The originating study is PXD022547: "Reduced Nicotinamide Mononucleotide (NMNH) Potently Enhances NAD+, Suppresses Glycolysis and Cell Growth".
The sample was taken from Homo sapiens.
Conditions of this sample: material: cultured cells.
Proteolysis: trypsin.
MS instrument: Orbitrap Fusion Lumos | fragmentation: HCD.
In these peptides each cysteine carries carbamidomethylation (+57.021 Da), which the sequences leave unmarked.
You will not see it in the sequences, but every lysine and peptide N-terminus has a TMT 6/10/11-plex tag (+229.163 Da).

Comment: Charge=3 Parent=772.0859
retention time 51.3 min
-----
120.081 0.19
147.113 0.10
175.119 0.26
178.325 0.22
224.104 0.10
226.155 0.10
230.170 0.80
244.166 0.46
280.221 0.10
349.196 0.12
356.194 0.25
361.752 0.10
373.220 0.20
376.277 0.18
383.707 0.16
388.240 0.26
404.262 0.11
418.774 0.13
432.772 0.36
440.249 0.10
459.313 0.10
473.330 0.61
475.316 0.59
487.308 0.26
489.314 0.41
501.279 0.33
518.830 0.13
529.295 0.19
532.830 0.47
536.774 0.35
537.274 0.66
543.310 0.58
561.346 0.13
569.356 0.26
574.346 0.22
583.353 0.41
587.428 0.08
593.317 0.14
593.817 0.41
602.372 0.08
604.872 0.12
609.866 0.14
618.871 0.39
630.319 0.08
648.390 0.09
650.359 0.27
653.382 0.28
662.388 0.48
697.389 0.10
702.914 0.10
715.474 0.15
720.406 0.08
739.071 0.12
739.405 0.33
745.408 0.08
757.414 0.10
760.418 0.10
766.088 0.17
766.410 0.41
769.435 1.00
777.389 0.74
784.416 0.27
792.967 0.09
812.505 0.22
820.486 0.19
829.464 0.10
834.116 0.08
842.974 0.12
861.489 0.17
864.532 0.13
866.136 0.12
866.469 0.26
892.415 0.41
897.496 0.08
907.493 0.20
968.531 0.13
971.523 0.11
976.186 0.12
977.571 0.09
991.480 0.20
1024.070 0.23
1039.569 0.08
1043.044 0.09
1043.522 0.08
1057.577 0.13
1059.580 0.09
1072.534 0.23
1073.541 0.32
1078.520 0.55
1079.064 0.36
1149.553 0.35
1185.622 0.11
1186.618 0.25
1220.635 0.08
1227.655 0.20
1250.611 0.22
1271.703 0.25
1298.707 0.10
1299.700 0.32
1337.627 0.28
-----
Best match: KYGGISTASVDFEQPTR - firm, 99%
Modifications: only the fixed ones
Molecular formula: C97[13C]8H166N24[15N]2O32
Backbone bonds with an ion: 14 of 16
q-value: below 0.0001
Protein match: RNA-binding protein 10 (RBM10, P98175)
Protein positions: 837-853
Species: Homo sapiens
Residues whose order the peaks leave open: Y2-G3, P15-T16
Annotation:
  120.08 imm. F
  175.12 y1
  230.17 cleaved tag
  356.19 y3-NH3
  373.22 y3
  404.26 b3 2+
  432.77 b4 2+
  489.31 b5 2+
  501.28 y4
  532.83 b6 2+
  574.35 b7-H2O 2+
  583.35 b7 2+
  587.43 b1
  609.87 b8-H2O 2+
  618.87 b8 2+
  630.32 y5
  653.38 b9-H2O 2+
  662.39 b9 2+
  702.91 b10-H2O 2+
  766.09 prec-H2O 3+
  766.41 prec-NH3 3+
  769.44 b11 2+
  777.39 y6
  842.97 b12 2+
  864.53 b4
  892.42 y7
  907.49 b13 2+
  971.52 b14 2+
  991.48 y8
  1078.52 y9
  1149.55 y10
  1250.61 y11
  1337.63 y12